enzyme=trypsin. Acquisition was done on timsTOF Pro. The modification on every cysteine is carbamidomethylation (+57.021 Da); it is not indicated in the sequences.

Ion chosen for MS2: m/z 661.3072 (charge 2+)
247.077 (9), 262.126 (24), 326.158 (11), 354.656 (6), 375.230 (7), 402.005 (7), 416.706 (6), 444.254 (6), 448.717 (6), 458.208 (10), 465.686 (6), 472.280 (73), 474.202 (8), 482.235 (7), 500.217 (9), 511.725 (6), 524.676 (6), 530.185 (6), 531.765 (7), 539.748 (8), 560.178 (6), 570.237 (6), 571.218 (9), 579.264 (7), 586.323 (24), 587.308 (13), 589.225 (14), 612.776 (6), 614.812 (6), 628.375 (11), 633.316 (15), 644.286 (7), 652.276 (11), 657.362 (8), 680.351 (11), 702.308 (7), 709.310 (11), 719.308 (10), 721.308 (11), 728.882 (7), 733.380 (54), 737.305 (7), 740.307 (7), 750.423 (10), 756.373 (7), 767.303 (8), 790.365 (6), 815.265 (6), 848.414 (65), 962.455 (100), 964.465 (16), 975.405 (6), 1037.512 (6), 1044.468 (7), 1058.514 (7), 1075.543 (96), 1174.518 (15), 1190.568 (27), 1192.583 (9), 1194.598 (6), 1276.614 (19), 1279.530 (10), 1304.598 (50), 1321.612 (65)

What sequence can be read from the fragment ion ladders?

The precursor appears at m/z 661.3072 with charge 2+; its neutral mass is 1320.600 Da.

The y ladder begins at 19.018 (water plus a proton) and is read from the C-terminus:
y? 375.230: +356.212 = a stretch of undetermined residues
y? 472.280: +97.050 = P
y? 586.323: +114.043 = N
y? 733.380: +147.057 = F
y? 848.414: +115.034 = D
y? 962.455: +114.041 = N
y? 1075.543: +113.088 = L/I
y? 1190.568: +115.025 = D
Going from the last y ion to the whole peptide (MH+): 131.04 = M

Stepping through the b ions from the N-terminus, beginning from a proton (1.007):
b2 247.077: +246.070 = possibly D + M (order not shown)
b4 474.202: +227.125 = possibly A + R, or L/I + N, or Q + V (order not shown)
b5 589.225: +115.023 = D

Sequence with mass gaps: MDLNDFNP{356.212}. Mass does not tell L from I, so L stands for either.

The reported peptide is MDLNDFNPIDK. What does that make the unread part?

356.212: IDK, 356.206 by calculation
The whole peptide comes to 1320.602 Da, against 1320.600 measured.

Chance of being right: 99%
Annotated peaks:
247.08,b2
375.23,y3
472.28,y4
474.20,b4
571.22,b5-H2O
586.32,y5
589.23,b5
733.38,y6
848.41,y7
962.46,y8
1058.51,y9-NH3
1075.54,y9
1190.57,y10
1321.61,precursor